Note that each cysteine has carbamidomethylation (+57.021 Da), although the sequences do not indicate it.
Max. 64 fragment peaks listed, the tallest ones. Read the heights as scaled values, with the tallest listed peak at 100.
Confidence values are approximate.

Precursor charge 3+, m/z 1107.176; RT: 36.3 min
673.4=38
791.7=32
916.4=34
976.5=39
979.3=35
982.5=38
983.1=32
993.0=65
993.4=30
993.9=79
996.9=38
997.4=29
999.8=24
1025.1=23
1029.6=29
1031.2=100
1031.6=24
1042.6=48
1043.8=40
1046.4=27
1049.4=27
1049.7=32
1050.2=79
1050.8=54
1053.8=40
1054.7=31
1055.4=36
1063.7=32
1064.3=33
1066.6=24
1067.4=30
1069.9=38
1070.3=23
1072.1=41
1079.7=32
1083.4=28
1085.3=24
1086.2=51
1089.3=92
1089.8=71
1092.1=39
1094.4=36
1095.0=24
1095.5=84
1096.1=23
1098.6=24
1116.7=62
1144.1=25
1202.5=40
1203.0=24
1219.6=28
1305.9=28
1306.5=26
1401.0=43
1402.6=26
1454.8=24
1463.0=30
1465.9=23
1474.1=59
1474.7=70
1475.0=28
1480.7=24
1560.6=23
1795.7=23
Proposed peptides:
- KAPVPQSEPEEVSLSSSSSSSSSENEGNEPTR (90%)
Modified residues: none
Molecular formula: C133H215N39O60
Intensity explained: 18%
Bond coverage: 9 of 31
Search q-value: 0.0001
Assignments:
673.4=38 <y6>
791.7=32 <?>
916.4=34 <y8>
976.5=39 <?>
979.3=35 <?>
982.5=38 <?>
983.1=32 <?>
993.0=65 <?>
993.4=30 <?>
993.9=79 <?>
996.9=38 <?>
997.4=29 <?>
999.8=24 <?>
1025.1=23 <?>
1029.6=29 <?>
1031.2=100 <?>
1031.6=24 <?>
1042.6=48 <?>
1043.8=40 <?>
1046.4=27 <b10-NH3>
1049.4=27 <?>
1049.7=32 <?>
1050.2=79 <?>
1050.8=54 <b21²⁺>
1053.8=40 <?>
1054.7=31 <?>
1055.4=36 <?>
1063.7=32 <?>
1064.3=33 <y21²⁺>
1066.6=24 <?>
1067.4=30 <?>
1069.9=38 <?>
1070.3=23 <?>
1072.1=41 <?>
1079.7=32 <?>
1083.4=28 <?>
1085.3=24 <?>
1086.2=51 <?>
1089.3=92 <?>
1089.8=71 <?>
1092.1=39 <?>
1094.4=36 <b22²⁺>
1095.0=24 <?>
1095.5=84 <?>
1096.1=23 <?>
1098.6=24 <?>
1116.7=62 <?>
1144.1=25 <?>
1202.5=40 <b24²⁺>
1203.0=24 <?>
1219.6=28 <y11>
1305.9=28 <?>
1306.5=26 <y12>
1401.0=43 <?>
1402.6=26 <?>
1454.8=24 <?>
1463.0=30 <y28²⁺>
1465.9=23 <?>
1474.1=59 <b29²⁺>
1474.7=70 <?>
1475.0=28 <?>
1480.7=24 <y14>
1560.6=23 <y30²⁺ or b15-H2O>
1795.7=23 <?>

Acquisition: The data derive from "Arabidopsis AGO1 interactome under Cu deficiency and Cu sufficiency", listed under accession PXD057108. In terms of species, the sample is from Arabidopsis thaliana. Sample conditions: strain: Col-0; material: seedlings; time: 12 days growth; extract: Strep-Tactin affinity purification of TST-AGO1 complexes. The digest was prepared with trypsin. Fragmentation was carried out by CID, with Orbitrap Fusion as the instrument. MS2 resolution: low (0.5 m/z tolerance).